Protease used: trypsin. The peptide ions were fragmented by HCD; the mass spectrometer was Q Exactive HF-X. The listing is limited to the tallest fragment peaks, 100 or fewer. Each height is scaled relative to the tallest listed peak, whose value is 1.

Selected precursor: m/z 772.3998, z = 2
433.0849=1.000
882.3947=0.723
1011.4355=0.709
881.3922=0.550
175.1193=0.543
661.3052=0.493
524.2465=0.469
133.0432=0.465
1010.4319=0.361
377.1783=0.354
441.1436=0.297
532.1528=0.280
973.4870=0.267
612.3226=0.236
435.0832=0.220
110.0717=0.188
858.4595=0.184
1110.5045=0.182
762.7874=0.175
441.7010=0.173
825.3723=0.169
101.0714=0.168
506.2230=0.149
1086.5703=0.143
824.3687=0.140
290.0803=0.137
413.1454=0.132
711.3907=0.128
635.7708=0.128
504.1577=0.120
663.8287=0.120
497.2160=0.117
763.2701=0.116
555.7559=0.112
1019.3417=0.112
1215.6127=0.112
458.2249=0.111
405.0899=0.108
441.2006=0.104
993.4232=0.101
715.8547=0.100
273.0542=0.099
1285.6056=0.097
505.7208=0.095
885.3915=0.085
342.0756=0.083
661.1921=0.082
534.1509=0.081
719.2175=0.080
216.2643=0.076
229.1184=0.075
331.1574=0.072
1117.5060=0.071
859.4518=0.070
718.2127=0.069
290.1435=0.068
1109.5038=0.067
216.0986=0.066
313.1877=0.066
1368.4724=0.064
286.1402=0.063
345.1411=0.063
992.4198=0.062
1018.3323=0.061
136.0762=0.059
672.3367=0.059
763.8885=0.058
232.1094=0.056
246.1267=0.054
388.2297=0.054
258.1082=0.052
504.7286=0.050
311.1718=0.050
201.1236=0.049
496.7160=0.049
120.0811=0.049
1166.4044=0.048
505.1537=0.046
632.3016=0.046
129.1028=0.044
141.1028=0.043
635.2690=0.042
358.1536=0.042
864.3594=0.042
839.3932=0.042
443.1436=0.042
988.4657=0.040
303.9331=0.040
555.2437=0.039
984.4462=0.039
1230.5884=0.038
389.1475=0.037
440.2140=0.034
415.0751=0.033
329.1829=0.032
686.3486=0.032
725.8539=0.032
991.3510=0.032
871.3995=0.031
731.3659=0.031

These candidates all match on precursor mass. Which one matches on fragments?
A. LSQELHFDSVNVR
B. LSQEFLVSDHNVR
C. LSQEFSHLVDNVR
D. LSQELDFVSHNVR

The peptide is LSQELDFVSHNVR (D). Matched b and y ions stand at 10 for A, 9 for B, 9 for C and 13 for D.

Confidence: almost certain
Interpreted peaks: 175.12 y1, 388.23 y3, 612.32 y5, 711.39 y6, 858.46 y7, 973.49 y8, 1086.57 y9, 1215.61 y10, 672.34 y11 2+, 715.85 y12 2+, 201.12 b2, 329.18 b3, 458.22 b4, 663.83 y11-NH3 2+, 311.17 b3-H2O, 440.21 b4-H2O, 441.20 b4-NH3, 763.89 prec-NH3 2+, 101.07 imm(Q), 110.07 imm(H), 120.08 imm(F)